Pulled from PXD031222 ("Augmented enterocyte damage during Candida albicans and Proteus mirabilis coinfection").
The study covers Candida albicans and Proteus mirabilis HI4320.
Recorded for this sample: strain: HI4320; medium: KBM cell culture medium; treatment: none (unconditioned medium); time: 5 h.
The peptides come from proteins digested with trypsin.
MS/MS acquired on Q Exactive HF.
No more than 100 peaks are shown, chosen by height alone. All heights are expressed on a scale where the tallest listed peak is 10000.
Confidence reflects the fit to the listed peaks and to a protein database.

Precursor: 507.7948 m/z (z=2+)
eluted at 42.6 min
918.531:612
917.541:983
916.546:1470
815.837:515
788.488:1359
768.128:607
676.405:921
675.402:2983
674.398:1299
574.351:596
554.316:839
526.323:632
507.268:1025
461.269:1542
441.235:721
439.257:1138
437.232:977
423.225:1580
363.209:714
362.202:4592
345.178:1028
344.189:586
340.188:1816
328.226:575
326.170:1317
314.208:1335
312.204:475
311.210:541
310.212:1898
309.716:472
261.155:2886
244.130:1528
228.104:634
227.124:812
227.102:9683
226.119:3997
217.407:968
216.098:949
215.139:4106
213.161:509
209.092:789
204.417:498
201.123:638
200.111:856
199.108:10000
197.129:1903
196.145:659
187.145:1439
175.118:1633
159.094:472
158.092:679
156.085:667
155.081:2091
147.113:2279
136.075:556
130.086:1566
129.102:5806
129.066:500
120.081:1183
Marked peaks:
  147.113 y1 +K
  261.155 y2 +N
  362.202 y3 +T
  461.269 y4 +V
  574.351 y5 +L
  675.402 y6 +T
  788.488 y7 +I
  227.102 b2 +PE
  340.188 b3 +I
  441.235 b4 +T
  554.316 b5 +L
  129.102 y1-H2O
  130.086 y1-NH3
  244.130 y2-NH3
  344.189 y3-H2O
  345.178 y3-NH3
  209.092 b2-H2O
  423.225 b4-H2O
  199.108 a2
  526.323 a5
  187.145 int(IT-CO)
  197.129 int(IT-H2O)
  201.123 int(VT)
  213.161 int(LV)
  215.139 int(IT)
  216.098 int(TN)
  314.208 int(TLV)
  200.111 a2 isotope
  228.104 b2 isotope
  363.209 y3 isotope
  676.405 y6 isotope
Leading candidate: PEITLVTNK - almost certain
Elemental formula: C45H79N11O15
Error: -0.7 ppm
Explained intensity: 70%
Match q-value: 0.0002
Source protein: Cell division protein FtsZ (ftsZ, B4F106)
Position in protein: 321-329
Neutral mass: 1013.575 Da
Order not shown by the fragments: P1-E2